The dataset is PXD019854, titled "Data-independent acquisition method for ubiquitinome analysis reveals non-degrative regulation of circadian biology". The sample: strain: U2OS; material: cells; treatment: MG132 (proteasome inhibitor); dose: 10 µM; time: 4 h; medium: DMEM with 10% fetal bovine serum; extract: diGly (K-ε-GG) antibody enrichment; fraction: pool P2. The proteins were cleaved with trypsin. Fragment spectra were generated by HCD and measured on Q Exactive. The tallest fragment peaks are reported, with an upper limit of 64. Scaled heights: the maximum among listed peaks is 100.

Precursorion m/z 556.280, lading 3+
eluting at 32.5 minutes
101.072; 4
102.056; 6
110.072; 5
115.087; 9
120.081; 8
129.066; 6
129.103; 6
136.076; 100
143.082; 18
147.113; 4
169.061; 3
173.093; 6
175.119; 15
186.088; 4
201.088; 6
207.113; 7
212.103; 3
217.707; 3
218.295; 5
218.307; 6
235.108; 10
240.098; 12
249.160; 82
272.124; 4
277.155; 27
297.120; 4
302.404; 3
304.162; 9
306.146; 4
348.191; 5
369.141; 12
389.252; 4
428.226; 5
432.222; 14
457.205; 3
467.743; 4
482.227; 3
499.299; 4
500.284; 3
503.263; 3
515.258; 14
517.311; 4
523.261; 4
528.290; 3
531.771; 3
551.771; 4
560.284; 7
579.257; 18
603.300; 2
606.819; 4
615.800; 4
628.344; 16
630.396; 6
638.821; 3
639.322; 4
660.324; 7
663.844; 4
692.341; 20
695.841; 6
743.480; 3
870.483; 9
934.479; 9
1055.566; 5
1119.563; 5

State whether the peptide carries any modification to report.
Yes, the peptide carries a diglycine remnant of ubiquitin on K8 and oxidation on M10.

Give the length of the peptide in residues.
It contains 13 residues.

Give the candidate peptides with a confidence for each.
LYAAEGQK[+114.0429]LM[+15.9949]QER
Reliability: 0.99
Not ruled out: none close

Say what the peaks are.
m/z 101.07: Q immonium
m/z 102.06: E immonium
m/z 115.09: internal AA-CO
m/z 136.08: Y immonium
m/z 143.08: internal AA
m/z 173.09: internal AE-CO
m/z 175.12: y1
m/z 186.09: internal GQ
m/z 201.09: internal AE
m/z 207.11: internal YA-CO
m/z 235.11: internal YA
m/z 249.16: a2
m/z 272.12: internal AAE
m/z 277.16: b2
m/z 304.16: y2
m/z 306.15: internal YAA
m/z 348.19: b3
m/z 428.23: internal GQK[+114.0429]
m/z 432.22: y3
m/z 467.74: y6^2
m/z 503.26: internal K[+114.0429]LM[+15.9949]
m/z 515.26: y4-CH4SO
m/z 523.26: y7-NH3^2
m/z 531.77: y7^2
m/z 551.77: y8-NH3^2
m/z 560.28: y8^2
m/z 579.26: y4
m/z 615.80: y9-H2O^2
m/z 628.34: y5-CH4SO
m/z 660.32: y10^2
m/z 663.84: y11-CH4SO^2
m/z 692.34: y5
m/z 695.84: y11^2
m/z 870.48: y6-CH4SO
m/z 934.48: y6
m/z 1055.57: y8-CH4SO
m/z 1119.56: y8

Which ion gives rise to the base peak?
Identity of m/z 136.076: Y immonium - the immonium ion of tyrosine.

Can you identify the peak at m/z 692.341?
That peak, m/z 692.341, is y5: the last 5 residues (LMQER), charge 1+.

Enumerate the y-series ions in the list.
y1, y2, y3, y4, y5, y6, y7, y8, y10 and y11.